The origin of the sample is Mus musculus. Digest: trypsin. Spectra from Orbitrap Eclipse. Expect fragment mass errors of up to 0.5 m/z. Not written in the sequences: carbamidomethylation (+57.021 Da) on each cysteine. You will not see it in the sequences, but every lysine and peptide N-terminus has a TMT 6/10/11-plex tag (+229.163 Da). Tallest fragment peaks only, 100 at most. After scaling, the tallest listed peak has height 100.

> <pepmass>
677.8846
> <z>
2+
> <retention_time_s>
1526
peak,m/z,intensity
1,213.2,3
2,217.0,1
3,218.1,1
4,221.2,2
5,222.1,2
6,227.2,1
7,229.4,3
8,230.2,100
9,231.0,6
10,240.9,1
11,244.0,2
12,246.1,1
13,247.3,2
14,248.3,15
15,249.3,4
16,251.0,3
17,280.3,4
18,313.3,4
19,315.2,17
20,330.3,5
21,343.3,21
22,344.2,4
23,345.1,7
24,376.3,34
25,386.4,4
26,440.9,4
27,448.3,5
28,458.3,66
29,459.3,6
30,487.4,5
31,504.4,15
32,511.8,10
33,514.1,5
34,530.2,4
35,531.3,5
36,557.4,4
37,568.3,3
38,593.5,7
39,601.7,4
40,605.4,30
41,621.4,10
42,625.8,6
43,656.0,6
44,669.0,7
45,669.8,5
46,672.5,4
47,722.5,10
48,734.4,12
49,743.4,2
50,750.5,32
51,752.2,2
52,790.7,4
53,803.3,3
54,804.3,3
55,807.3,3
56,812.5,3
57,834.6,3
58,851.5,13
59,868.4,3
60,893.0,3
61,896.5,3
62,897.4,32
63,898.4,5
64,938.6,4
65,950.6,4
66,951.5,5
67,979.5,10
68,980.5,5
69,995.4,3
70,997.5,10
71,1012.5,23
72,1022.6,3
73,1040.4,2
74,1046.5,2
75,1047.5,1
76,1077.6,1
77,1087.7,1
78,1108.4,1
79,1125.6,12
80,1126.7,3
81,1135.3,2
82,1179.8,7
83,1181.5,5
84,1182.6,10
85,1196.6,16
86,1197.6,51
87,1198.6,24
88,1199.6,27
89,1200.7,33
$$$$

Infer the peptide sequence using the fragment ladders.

Precursor neutral mass is 1353.755 Da (m/z 677.8846, charge state 2+).

y ladder as read from the C-terminus, with water plus a proton (19.018) as the base:
y1 376.3: +357.3 = K(+229.16)
y2 504.4: +128.1 = Q
y3 605.4: +101.0 = T
y4 734.4: +129.0 = E
y5 897.4: +163.0 = Y
y6 1012.5: +115.1 = D
Last y -> MH+ (whole peptide): 342.3 = L/I with the terminal +229.16

b series, N-terminal residue first, counted from a proton (1.007):
b1 343.3: +342.3 = L/I with the terminal +229.16
b2 458.3: +115.0 = D
b3 621.4: +163.1 = Y
b4 750.5: +129.1 = E
b5 851.5: +101.0 = T
b6 979.5: +128.0 = Q
Spacing between the final b ion and MH+ minus water: 357.3 = K(+229.16)

Match = LDYETQK, mass (calc.) = 1353.755 Da. These steps cannot tell L from I.

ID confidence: 99%
Peak identities: [(458.3, "b2"), (376.3, "y1"), (897.4, "y5"), (750.5, "b4"), (605.4, "y3"), (1012.5, "y6"), (343.3, "b1"), (315.2, "a1"), (504.4, "y2"), (851.5, "b5"), (734.4, "y4"), (621.4, "b3"), (979.5, "b6"), (722.5, "a4"), (459.3, "b2 M+1"), (487.4, "y2-NH3"), (980.5, "b6 M+1"), (951.5, "a6"), (898.4, "y5 M+1")]